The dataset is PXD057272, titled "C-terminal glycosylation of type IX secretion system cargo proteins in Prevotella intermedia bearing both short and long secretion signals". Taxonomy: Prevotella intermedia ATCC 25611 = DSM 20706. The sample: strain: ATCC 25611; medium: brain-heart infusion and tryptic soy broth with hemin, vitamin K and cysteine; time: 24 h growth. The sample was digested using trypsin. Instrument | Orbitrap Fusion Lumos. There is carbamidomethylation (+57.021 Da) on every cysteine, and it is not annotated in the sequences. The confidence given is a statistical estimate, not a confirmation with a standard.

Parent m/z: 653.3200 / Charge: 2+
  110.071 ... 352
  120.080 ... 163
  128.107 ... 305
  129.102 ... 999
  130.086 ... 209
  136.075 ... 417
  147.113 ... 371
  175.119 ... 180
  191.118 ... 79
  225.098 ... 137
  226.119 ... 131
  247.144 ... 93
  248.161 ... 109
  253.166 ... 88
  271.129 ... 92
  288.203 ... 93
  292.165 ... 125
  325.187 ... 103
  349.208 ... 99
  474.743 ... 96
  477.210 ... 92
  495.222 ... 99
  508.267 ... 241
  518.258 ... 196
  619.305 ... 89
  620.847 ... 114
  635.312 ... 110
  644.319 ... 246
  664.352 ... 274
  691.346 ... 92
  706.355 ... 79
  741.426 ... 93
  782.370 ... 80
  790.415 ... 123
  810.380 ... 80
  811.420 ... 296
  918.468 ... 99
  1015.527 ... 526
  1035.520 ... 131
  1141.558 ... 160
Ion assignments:
110.071,Imm-H
120.080,Imm-F
128.107,a1
129.102,y1-H2O
130.086,y1-NH3
147.113,y1
225.098,int(SH)
248.161,y2
271.129,b2
349.208,y3
474.743,y8++
477.210,b4-H2O
495.222,b4
518.258,y9++
644.319,precursor-H2O++
664.352,y6
810.380,b7-H2O
811.420,y7
1035.520,y9
Plausible peptides: {"(+42.01)-IDSHFSVETTK": "fairly high"}
Calculated mass: 1304.6248 Da
Intensity explained: 58%
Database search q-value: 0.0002
Order not shown by the fragments: I1-D2, S6-E8